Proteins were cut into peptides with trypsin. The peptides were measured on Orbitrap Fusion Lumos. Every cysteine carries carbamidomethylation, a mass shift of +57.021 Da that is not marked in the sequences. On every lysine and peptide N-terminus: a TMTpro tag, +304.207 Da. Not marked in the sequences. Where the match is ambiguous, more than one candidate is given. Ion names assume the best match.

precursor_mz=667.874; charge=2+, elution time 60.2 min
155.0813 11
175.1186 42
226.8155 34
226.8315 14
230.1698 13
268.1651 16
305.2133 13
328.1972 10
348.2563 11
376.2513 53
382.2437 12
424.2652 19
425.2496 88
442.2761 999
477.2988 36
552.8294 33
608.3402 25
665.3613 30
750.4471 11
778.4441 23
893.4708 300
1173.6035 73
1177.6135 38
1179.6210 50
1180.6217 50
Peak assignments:
175.1186 y1
442.2761 y4
376.2513 b1
477.2988 b2
608.3402 b3
665.3613 b4
778.4441 b5
893.4708 b6
328.1972 y3-NH3
424.2652 y4-H2O
425.2496 y4-NH3
348.2563 a1
750.4471 a5
155.0813 int PG
268.1651 int PGL
305.2133 whole tag
Sequences that fit:
1. ATMGLDPGLR | 0.99
Modifications: only the fixed ones; Molecular formula: C51[13C]7H100N14[15N]2O17S; Bonds covered: 7 of 9; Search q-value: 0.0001; Measured neutral mass: 1333.733 Da; Order not shown by the fragments: P7-L9